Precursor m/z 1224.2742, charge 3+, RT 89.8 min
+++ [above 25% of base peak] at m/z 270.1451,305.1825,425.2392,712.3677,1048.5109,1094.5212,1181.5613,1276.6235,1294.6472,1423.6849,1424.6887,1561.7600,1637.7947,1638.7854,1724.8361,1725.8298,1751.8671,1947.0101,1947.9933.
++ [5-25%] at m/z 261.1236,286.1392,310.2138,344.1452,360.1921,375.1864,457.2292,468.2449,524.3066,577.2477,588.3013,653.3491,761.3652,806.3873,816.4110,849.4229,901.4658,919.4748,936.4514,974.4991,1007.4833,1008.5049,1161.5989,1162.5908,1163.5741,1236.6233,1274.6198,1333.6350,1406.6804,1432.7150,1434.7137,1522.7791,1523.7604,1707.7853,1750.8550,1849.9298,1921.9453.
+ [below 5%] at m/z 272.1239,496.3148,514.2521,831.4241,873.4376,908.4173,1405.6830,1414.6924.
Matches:
1. STVSSDKTIELDGVEYPVIDVEISSASHPFYTGK | 99%
Modified residues: none
Monoisotopic mass: 3669.7938 Da
Share of listed intensity explained: 87%
Bond coverage: 25 of 33
Source protein: Large ribosomal subunit protein bL31B (rpmE2, A0A147F5Q9)
Residues: 27-60
Precursor neutral mass: 3669.801 Da
Fragment annotation:
* 305.18 = y3
* 468.24 = y4
* 712.37 = y6
* 849.42 = y7
* 936.45 = y8
* 1007.48 = y9
* 1094.52 = y10
* 1181.56 = y11
* 1294.65 = y12
* 1423.68 = y13
* 1522.78 = y14
* 1637.79 = y15
* 1750.86 = y16
* 1849.93 = y17
* 1947.01 = y18
* 375.19 = b4
* 577.25 = b6
* 806.39 = b8
* 919.47 = b9
* 1048.51 = b10
* 1161.60 = b11
* 1276.62 = b12
* 1333.64 = b13
* 1432.72 = b14
* 1561.76 = b15
* 1724.84 = b16
* 831.42 = y7-H2O
* 1405.68 = y13-H2O
* 1406.68 = y13-NH3
* 1424.69 = y26-NH3++
* 270.15 = b3-H2O
* 901.47 = b9-H2O
* 1414.69 = b14-H2O
* 1707.79 = b16-NH3
* 1008.50 = b19-H2O++
* 1236.62 = b23-H2O++
* 1725.83 = b32-NH3++
* 261.12 = internal YP
* 272.12 = internal DGV
* 286.14 = internal LDG
* 310.21 = internal PVI
* 344.15 = internal DVE
* 360.19 = internal YPV
* 425.24 = internal PVID
* 457.23 = internal IDVE
* 524.31 = internal PVIDV
* 653.35 = internal PVIDVE
* 1638.79 = y15 13C
* 1751.87 = y16 13C

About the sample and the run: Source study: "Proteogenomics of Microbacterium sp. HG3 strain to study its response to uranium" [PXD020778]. Material from Microbacterium sp. was analysed. Recorded for this sample: strain: HG3. Digestion protease: trypsin. Note that the instrument was Q Exactive HF.